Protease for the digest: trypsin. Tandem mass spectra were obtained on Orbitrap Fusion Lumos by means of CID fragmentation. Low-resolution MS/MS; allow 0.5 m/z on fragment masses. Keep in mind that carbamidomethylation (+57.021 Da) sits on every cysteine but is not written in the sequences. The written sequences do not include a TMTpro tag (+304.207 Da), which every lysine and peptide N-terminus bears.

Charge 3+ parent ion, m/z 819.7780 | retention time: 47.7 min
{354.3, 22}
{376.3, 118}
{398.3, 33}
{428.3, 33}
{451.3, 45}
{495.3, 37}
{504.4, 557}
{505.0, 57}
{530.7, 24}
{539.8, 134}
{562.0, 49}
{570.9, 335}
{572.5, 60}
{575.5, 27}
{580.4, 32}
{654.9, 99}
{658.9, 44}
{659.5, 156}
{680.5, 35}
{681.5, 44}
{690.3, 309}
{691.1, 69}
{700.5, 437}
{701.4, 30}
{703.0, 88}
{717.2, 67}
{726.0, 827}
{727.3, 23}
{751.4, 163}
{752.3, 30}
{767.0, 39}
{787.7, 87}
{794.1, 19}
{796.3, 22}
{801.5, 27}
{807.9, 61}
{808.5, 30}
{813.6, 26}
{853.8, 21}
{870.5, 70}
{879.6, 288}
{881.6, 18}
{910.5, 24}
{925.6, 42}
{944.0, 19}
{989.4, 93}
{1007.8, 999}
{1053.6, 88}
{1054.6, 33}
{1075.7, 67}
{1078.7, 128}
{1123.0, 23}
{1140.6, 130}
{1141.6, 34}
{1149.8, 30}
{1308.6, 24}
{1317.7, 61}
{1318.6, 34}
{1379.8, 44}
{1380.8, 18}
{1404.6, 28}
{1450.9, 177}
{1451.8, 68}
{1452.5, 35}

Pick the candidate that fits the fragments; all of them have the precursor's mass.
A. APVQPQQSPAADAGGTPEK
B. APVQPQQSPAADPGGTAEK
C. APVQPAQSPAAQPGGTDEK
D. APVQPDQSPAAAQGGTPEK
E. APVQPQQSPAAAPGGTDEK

APVQPQQSPAAAPGGTDEK, option E.

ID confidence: 0.99
Peak assignments: 376.3 b1; 451.3 y1; 504.4 y7++; 539.8 y8++; 570.9 b8++; 572.5 b3; 575.5 y9++; 580.4 y2; 654.9 b10++; 659.5 y11++; 681.5 b11-H2O++; 690.3 b11++; 700.5 b4; 701.4 b4 M+1; 703.0 y12++; 726.0 b12++; 767.0 y13++; 879.6 y15++; 910.5 y6; 925.6 b6; 1007.8 y7; 1053.6 b7; 1054.6 b7 M+1; 1078.7 y8; 1140.6 b8; 1141.6 b8 M+1; 1149.8 y9; 1317.7 y11; 1318.6 y11 M+1; 1379.8 b11; 1380.8 b11 M+1; 1450.9 b12; 1451.8 b12 M+1